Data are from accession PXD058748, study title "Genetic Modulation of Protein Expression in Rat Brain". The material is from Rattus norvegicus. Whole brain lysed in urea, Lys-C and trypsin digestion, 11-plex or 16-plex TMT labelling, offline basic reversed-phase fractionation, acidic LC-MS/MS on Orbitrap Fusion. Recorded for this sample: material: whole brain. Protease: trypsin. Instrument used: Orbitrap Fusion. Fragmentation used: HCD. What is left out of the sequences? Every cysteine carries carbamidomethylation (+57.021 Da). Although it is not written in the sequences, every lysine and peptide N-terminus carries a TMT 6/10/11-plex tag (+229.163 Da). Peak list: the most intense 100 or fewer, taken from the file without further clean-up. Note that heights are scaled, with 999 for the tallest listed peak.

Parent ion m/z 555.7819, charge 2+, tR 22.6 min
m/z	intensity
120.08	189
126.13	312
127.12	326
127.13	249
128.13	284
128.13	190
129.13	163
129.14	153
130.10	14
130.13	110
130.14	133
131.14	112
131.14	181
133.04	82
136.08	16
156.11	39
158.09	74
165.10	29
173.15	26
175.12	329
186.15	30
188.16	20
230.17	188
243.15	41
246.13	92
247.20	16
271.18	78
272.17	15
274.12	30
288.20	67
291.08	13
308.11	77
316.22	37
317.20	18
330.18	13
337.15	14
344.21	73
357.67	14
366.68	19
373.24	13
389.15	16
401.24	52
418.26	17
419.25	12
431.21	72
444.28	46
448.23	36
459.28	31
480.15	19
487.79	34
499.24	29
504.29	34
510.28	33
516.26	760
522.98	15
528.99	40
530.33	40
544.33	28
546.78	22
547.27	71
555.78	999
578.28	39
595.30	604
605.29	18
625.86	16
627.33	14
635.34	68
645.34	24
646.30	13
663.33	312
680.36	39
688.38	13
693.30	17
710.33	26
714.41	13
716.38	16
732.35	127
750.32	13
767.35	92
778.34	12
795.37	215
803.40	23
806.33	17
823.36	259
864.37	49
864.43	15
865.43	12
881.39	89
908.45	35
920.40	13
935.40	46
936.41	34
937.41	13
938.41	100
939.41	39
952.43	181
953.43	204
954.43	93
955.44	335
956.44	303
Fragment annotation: 175.12 [y1 +R]; 288.20 [y2 +I]; 448.23 [y3 +C]; 595.30 [y4 +F]; 710.33 [y5 +D]; 767.35 [y6 +G]; 344.21 [b1 +N]; 401.24 [b2 +G]; 516.26 [b3 +D]; 663.33 [b4 +F]; 823.36 [b5 +C]; 158.09 [y1-NH3]; 271.18 [y2-NH3]; 431.21 [y3-NH3]; 578.28 [y4-NH3]; 693.30 [y5-NH3]; 750.32 [y6-NH3]; 499.24 [b3-NH3]; 646.30 [b4-NH3]; 806.33 [b5-NH3]; 316.22 [a1]; 373.24 [a2]; 635.34 [a4]; 795.37 [a5]; 546.78 [precursor-H2O^2]; 547.27 [precursor-NH3^2]; 555.78 [precursor^2]; 246.13 [internal CI-CO]; 274.12 [internal CI]; 308.11 [internal FC]; 480.15 [internal GDFC]; 120.08 [imm(F)]; 133.04 [imm(C(cam))]; 230.17 [tag ion]; 126.13 [reporter ion]; 127.12 [reporter ion]; 127.13 [reporter ion]; 128.13 [reporter ion]; 128.13 [reporter ion]; 129.13 [reporter ion]; 129.14 [reporter ion]; 130.13 [reporter ion]; 130.14 [reporter ion]; 131.14 [reporter ion]; 131.14 [reporter ion]
Shortlist:
1. NGDFCIR (99%)
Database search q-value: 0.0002; Protein match: Calpain-2 catalytic subunit (Capn2, Q07009); Position in protein: 494-500; Observed mass: 1109.549 Da; Residues the ladder does not order: none